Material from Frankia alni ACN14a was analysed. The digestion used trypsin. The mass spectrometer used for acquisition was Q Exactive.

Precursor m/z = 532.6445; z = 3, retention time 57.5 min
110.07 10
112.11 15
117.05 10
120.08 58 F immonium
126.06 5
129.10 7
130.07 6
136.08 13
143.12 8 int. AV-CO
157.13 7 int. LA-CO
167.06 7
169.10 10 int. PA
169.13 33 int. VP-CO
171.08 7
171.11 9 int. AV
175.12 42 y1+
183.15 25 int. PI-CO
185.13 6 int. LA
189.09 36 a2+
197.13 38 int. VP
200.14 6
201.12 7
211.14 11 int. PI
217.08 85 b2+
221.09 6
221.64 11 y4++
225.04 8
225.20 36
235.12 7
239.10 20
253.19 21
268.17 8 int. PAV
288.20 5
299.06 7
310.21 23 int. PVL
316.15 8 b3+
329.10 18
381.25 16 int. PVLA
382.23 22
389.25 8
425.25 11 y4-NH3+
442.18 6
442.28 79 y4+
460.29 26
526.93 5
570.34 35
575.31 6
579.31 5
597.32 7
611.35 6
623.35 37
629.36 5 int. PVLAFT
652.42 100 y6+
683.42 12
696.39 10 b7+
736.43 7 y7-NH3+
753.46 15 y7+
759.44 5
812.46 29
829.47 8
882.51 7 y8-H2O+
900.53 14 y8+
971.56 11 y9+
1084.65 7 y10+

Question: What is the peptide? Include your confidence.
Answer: SEVPVLAFTPIPAVR
Estimated probability: 99%
Close rivals: none

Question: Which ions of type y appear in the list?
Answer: y1, y4, y6, y7, y8, y9 and y10.

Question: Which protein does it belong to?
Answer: Pyruvate kinase (pykA, Q0RH54), residues 390 to 404.